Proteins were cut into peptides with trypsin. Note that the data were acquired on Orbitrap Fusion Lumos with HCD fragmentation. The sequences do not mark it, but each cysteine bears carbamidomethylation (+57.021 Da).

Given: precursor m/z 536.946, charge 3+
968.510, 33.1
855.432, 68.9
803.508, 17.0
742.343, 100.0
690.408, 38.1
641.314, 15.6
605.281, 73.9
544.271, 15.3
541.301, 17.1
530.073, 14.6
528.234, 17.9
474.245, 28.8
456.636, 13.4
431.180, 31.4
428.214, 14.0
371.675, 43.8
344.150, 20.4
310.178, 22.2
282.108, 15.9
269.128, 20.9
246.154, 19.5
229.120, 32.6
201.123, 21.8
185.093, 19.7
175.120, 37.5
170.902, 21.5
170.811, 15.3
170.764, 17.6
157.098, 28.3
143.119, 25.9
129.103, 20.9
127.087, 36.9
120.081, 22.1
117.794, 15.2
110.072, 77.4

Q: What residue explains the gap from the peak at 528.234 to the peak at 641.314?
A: The observed gap, 113.080, agrees with the residue mass of leucine or isoleucine (L/I), 113.084.

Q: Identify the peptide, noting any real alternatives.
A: PSDLDLLLHMNNAR
ID confidence: 99%

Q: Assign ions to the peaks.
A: 110.072 imm(H); 157.098 a2; 175.120 y1; 185.093 b2; 201.123 int. DL-28; 229.120 int. DL; 246.154 y2; 282.108 b3-18; 371.675 y6^2+; 428.214 y7^2+; 431.180 int. SDLD; 474.245 y4; 528.234 b5; 541.301 y9^2+; 605.281 y5; 641.314 b6; 742.343 y6; 855.432 y7; 968.510 y8

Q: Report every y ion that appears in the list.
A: y1, y2, y4, y5, y6, y7, y8 and y9.

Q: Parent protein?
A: Protein THEM6 (THEM6, Q8WUY1), residues 56 to 69.